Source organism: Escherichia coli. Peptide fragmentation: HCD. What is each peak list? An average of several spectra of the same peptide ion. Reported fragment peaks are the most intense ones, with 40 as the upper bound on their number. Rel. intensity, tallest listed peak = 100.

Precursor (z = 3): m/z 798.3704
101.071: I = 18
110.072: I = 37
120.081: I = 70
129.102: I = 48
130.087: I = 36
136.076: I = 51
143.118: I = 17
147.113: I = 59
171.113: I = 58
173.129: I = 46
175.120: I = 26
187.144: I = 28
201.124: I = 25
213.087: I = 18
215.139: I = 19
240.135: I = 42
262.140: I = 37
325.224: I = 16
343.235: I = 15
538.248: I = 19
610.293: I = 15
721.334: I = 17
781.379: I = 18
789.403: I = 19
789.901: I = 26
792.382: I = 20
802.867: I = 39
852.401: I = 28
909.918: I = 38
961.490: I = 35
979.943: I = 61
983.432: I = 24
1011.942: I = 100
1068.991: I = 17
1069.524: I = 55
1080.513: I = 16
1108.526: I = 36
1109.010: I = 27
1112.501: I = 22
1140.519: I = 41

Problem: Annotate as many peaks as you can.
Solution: {"147.113": "y1", "262.140": "y2", "538.248": "y4", "1069.524": "y8", "721.334": "y11^2+", "802.867": "y12^2+", "852.401": "y13^2+", "909.918": "y14^2+", "983.432": "y15^2+", "1011.942": "y16^2+", "1140.519": "y19^2+", "171.113": "b2", "129.102": "y1-H2O", "130.087": "y1-NH3", "781.379": "y6-NH3", "979.943": "y16-CH4SO^2+", "1108.526": "y19-CH4SO^2+", "240.135": "b3-H2O", "143.118": "a2", "173.129": "int(SL-CO)", "201.124": "int(SL)", "120.081": "imm(F)", "136.076": "imm(Y)", "1109.010": "y19-CH4SO^2+ M+1"}

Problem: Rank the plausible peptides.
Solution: IGSLGM(+15.99)DVYENERDLFFEDK (0.99)